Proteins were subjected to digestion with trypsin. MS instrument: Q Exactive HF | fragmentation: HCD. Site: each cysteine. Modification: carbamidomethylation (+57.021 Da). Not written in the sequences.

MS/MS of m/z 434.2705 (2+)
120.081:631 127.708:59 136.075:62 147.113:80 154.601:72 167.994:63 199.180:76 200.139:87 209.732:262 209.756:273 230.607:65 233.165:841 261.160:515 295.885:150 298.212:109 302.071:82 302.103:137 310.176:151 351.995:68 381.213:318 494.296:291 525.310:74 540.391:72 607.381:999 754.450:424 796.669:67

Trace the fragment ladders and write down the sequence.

Precursor at m/z 434.2705 and 2+, hence neutral mass 866.526 Da.

y series read C-terminus first; origin at water plus a proton (19.018):
y1 147.113: +128.095 = K
y2 310.176: +163.063 = Y
y3 381.213: +71.037 = A
y4 494.296: +113.083 = L/I
y5 607.381: +113.085 = L/I
y6 754.450: +147.069 = F
From the last y ion up to MH+: 113.08 = L/I

The matching sequence is LFLLAYK, which has a calculated mass of 866.527 Da. Telling L from I takes more than these masses.

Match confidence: 0.99
Fragment ions: 607.381 y5, 233.165 a2, 120.081 imm(F), 261.160 b2, 754.450 y6, 381.213 y3, 494.296 y4, 310.176 y2, 298.212 int(LLA), 147.113 y1, 136.075 imm(Y)